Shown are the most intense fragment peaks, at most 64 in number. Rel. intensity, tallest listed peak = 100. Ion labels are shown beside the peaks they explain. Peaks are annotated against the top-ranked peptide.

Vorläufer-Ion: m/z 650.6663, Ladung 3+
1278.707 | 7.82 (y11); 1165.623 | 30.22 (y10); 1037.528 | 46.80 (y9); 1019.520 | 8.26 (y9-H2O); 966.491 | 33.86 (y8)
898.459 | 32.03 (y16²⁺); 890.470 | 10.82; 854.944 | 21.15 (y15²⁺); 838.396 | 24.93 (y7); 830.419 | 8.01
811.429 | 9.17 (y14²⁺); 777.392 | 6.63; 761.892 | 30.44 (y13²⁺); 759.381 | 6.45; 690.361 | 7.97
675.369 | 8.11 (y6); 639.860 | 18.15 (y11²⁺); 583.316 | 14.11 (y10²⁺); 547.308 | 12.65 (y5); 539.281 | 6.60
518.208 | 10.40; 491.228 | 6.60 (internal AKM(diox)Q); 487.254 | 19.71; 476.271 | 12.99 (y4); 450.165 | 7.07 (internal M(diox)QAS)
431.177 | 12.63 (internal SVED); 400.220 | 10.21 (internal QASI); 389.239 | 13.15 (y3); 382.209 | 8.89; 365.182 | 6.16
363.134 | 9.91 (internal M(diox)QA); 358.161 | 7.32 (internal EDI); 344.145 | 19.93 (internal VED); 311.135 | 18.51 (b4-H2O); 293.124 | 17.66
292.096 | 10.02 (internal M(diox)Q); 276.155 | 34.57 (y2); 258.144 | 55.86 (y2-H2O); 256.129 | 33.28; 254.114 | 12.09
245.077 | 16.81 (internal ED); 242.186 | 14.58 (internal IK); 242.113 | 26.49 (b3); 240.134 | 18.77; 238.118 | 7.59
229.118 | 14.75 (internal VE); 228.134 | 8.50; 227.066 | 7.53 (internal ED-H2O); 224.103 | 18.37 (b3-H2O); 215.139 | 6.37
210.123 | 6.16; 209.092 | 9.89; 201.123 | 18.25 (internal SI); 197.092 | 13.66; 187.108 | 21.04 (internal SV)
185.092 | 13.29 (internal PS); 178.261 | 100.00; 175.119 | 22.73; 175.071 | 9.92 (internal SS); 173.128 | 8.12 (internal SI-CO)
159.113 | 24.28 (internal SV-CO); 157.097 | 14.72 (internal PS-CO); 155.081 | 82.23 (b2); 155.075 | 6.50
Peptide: GPSSVEDIKAKM(diox)QASIEK (confidence 90%)
Molecular formula: C81H140N22O31S
Monoisotopic mass: 1948.9776 Da
Intensity explained: 69%
From protein: Nucleophosmin (NPM1, P06748)
Residues: 240-257
Taxon: Homo sapiens
Order not shown by the fragments: G1-P2, E6-D7, E17-K18

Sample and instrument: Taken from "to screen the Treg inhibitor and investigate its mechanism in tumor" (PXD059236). Sampled organism(s): Homo sapiens. Sample details: strain: HEK293T expressing RUNX1-Clu-Myc; genotype: overexpression of RUNX1-Clu-Myc; treatment: MG132 then Lanatoside C; dose: MG132 5 µM; time: MG132 1 h, then Lanatoside C 6 h. Peptides were produced with trypsin as the protease. Mass spectrometer Orbitrap Fusion Lumos, fragmentation HCD.